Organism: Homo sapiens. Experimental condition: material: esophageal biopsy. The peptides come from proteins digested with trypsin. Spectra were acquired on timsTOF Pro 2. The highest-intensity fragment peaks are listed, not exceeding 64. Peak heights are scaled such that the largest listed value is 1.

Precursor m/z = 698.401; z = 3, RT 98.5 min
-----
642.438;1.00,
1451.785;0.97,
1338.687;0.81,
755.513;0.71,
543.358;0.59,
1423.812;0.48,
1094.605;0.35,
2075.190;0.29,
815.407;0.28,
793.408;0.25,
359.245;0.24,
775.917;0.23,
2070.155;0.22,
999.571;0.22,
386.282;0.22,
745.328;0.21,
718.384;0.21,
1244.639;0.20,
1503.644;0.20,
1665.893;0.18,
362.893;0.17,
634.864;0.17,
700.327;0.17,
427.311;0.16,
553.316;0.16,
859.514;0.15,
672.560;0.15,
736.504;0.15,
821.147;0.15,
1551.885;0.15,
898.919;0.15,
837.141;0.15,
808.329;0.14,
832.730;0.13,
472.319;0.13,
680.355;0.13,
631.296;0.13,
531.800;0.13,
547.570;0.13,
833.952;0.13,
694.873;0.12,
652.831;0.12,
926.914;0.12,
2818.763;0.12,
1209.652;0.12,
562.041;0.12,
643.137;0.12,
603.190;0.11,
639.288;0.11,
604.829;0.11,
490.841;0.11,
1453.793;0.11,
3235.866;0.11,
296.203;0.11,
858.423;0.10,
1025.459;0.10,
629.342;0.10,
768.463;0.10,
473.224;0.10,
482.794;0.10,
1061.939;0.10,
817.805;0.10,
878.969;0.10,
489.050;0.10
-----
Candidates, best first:
* KGKLPIVNEDDELVAIIAR: 99%
Mods: none
Protein: Inosine-5'-monophosphate dehydrogenase 2 (IMPDH2, P12268)
Location: 206-224
Taxon: Homo sapiens
Neutral mass: 2092.181 Da
Matched peaks:
ion	m/z
y6	642.438
b13	1451.785
b12	1338.687
y7	755.513
y5	543.358
b10	1094.605
y3	359.245
b14++	775.917
y9	999.571
b4	427.311
b7	736.504
y4	472.319
y15++	833.952
b11	1209.652
b3-H2O	296.203